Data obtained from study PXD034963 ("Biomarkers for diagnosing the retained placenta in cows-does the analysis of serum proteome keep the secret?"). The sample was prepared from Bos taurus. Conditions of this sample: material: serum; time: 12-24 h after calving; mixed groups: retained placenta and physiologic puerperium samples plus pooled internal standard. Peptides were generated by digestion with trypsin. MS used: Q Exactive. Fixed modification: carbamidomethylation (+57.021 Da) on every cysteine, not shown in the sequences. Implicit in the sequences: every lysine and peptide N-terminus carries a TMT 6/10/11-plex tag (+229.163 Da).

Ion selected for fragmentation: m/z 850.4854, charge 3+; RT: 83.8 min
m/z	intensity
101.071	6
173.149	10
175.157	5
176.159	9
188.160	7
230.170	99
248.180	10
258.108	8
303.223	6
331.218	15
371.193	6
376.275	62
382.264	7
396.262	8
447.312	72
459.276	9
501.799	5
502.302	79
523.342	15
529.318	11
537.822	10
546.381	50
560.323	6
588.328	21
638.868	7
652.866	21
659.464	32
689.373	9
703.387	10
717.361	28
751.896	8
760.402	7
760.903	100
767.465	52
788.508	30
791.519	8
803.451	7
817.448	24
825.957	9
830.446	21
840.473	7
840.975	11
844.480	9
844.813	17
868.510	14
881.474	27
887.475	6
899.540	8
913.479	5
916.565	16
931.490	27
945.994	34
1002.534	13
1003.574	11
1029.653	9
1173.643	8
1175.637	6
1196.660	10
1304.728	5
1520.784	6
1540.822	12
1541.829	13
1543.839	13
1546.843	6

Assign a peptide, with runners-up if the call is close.
GKFPDATETDLQELVAK
Match probability: 99%

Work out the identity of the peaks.
376.275 y1, 447.312 y2, 546.381 y3, 659.464 y4, 788.508 y5, 916.565 y6, 1029.653 y7, 1546.843 y12, 791.519 b3, 396.262 b3++, 502.302 b5++, 537.822 b6++, 1304.728 b8, 652.866 b8++, 703.387 b9++, 760.903 b10++, 817.448 b11++, 881.474 b12++, 945.994 b13++, 1002.534 b14++, 899.540 y6-NH3, 751.896 b10-H2O++, 844.480 prec-H2O+++, 844.813 prec-NH3+++, 258.108 internal QE, 371.193 internal LQE, 101.071 immonium Q, 230.170 intact tag
Likely co-fragmented peptide: TQEELTPFFK [z=2] - 459.276 b2, 523.342 y2, 717.361 b4, 767.465 y4, 830.446 b5, 868.510 y5, 931.490 b6